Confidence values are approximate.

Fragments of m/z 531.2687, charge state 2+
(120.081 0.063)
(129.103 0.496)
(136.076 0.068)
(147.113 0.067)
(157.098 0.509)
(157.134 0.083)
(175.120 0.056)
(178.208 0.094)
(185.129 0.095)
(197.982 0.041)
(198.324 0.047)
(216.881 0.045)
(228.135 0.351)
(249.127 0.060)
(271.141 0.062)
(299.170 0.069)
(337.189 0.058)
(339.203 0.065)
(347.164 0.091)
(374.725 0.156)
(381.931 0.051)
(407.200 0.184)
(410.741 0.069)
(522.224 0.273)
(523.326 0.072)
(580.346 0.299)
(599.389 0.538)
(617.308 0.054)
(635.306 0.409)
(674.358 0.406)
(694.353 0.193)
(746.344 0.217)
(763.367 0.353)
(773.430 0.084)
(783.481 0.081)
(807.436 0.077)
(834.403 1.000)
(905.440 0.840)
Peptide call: [Carbamyl]-LAAQLDMEK, 0.85
Precursor error: +0.5 ppm
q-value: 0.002
Organism: Trichoplusia ni
Order taken from the database: M7-E8
Assigned peaks:
* 147.113 = y1
* 407.200 = y3
* 522.224 = y4
* 635.306 = y5
* 763.367 = y6
* 834.403 = y7
* 905.440 = y8
* 157.098 = b1
* 228.135 = b2
* 299.170 = b3
* 746.344 = y6-NH3
* 129.103 = a1
* 271.141 = internal AAQ

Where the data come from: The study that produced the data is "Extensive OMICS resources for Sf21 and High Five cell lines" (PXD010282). The study's record names Spodoptera frugiperda and Trichoplusia ni. Sample conditions: strain: High Five; material: cells; extract: tryptic peptides, high pH reversed-phase prefractionated; method: MaxQuant Andromeda peak list, HCD FTMS. Cleavage enzyme: trypsin. Fragment peaks have been charge-reduced to 1+ wherever their charge could be determined.